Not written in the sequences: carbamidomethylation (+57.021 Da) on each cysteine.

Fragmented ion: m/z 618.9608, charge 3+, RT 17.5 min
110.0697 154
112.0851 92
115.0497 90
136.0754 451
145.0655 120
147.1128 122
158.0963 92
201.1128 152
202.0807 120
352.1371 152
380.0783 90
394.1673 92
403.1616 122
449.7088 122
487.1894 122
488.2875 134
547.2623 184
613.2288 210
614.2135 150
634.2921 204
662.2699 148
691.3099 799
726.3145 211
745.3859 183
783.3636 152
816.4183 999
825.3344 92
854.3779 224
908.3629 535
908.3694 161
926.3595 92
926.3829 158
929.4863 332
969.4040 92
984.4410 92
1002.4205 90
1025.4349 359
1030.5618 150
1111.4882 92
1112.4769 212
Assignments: 147.1128 y1; 488.2875 y4; 745.3859 y6; 1030.5618 y9; 202.0807 b2; 662.2699 b6; 825.3344 b7; 926.3829 b8; 908.3629 b8-H2O; 394.1673 internal EYT; 136.0754 imm. Y
Interpretation: SNHGHEYTIAEQNQVK, 99%
Modified residues: none | Molecular formula: C78H119N25O28 | Precursor error: -2.7 ppm | Share of listed intensity explained: 27% | Cleavages seen: 7 of 15 | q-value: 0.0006 | Precursor neutral mass: 1853.861 Da | Order not shown by the fragments: S1-N2, H3-E6, I9-A10, E11-Q12, N13-V15

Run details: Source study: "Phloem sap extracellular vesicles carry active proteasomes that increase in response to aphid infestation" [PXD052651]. The analysed material came from Cucumis melo var. momordica. Conditions of this sample: material: phloem sap extracellular vesicles. Protein digestion was performed with trypsin. The instrument used was TripleTOF 5600.